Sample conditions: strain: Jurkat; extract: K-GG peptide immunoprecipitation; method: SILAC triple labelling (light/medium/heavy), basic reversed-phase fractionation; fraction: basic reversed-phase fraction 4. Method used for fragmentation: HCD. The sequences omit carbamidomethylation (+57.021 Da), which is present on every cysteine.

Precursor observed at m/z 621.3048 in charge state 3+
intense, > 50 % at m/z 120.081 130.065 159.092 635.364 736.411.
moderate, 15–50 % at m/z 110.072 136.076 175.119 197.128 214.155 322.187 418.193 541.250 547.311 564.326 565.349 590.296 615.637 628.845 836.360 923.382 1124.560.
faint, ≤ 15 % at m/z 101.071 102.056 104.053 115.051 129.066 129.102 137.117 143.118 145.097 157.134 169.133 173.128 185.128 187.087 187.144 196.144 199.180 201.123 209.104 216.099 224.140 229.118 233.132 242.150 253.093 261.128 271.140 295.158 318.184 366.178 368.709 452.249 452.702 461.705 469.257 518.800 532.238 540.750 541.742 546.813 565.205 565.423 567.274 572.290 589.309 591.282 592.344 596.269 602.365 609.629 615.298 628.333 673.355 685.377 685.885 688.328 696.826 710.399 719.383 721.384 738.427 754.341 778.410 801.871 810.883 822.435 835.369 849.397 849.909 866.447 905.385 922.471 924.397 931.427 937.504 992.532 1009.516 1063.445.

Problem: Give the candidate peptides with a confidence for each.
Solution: QLLDHMDSWTAKFRN (prob. 0.99)

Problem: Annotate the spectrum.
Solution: {"a1": 101.07, "immonium M": 104.05, "immonium H": 110.07, "y1-H2O": 115.05, "immonium F": 120.08, "immonium W": 159.09, "int(LD-CO)": 201.12, "a2": 214.16, "b2-H2O": 224.14, "int(LD)": 229.12, "b2": 242.15, "int(DH)": 253.09, "b5-H2O^2": 295.16, "y5^2": 318.18, "int(LDH)": 366.18, "y6^2": 368.71, "b7-H2O^2": 418.19, "b4-H2O": 452.25, "b8-H2O^2": 461.71, "y4": 564.33, "b5-H2O": 589.31, "b5-NH3": 590.30, "precursor-H2O^3": 615.30, "precursor-NH3^3": 615.64, "y5": 635.36, "y11^2": 696.83, "y6-NH3": 719.38, "y6": 736.41, "y12^2": 754.34, "y13-H2O^2": 801.87, "y13^2": 810.88, "b7-H2O": 835.37, "b7-NH3": 836.36, "b8-NH3": 923.38, "y8": 1009.52, "y9": 1124.56}

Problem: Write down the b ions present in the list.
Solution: b2.